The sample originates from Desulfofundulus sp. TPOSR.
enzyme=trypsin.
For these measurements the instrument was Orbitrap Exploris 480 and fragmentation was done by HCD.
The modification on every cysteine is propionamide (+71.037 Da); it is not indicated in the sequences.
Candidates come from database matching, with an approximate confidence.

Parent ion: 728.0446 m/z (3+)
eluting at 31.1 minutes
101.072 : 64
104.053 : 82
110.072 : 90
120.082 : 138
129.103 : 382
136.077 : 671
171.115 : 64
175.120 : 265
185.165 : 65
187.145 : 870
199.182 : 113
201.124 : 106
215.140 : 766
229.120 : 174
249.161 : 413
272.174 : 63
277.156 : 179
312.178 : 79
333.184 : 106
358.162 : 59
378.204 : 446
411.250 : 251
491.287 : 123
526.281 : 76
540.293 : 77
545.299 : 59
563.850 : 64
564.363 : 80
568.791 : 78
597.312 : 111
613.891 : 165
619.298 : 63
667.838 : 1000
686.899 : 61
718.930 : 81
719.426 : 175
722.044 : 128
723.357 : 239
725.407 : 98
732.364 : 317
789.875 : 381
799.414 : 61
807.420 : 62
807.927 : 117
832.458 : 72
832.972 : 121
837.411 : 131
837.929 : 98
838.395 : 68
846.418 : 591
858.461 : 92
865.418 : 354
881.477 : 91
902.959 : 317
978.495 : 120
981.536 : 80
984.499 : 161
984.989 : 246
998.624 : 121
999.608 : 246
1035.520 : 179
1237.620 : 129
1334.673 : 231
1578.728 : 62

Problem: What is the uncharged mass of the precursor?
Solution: It is 2181.112 Da, since (m/z − 1.00728) × 3 gives that value.

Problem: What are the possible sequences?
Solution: TLYILDEPTTGLHMADVHR
P(correct): 99%
Close rivals: none

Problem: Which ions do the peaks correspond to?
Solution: y12^2+ = 667.838; a2 = 187.145; b2 = 215.140; Imm-Y = 136.077; y15^2+ = 846.418; b3 = 378.204; int LY-CO = 249.161; y14^2+ = 789.875; y7 = 865.418; y13^2+ = 732.364; y16^2+ = 902.959; y1 = 175.120; y3 = 411.250; y13-H2O^2+ = 723.357; y12 = 1334.673; y9 = 1035.520; int LY = 277.156; int LD = 229.120; y17^2+ = 984.499; y15-H2O^2+ = 837.411; y11 = 1237.620; prec-H2O^3+ = 722.044; b4 = 491.287; y8 = 978.495; y5 = 597.312; int LD-CO = 201.124; Imm-H = 110.072; Imm-M = 104.053; y2 = 312.178; y10^2+ = 568.791; y4 = 526.281; int GL = 171.115; y14 = 1578.728; int LDE = 358.162

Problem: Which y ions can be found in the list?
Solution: y1, y2, y3, y4, y5, y7, y8, y9, y10, y11, y12, y13, y14, y15, y16 and y17.

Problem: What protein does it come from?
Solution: UvrABC system protein A (uvrA, A0A6N7IQ94, Desulfofundulus thermobenzoicus), residues 847 to 865; it is shared, with other genes numbering 1.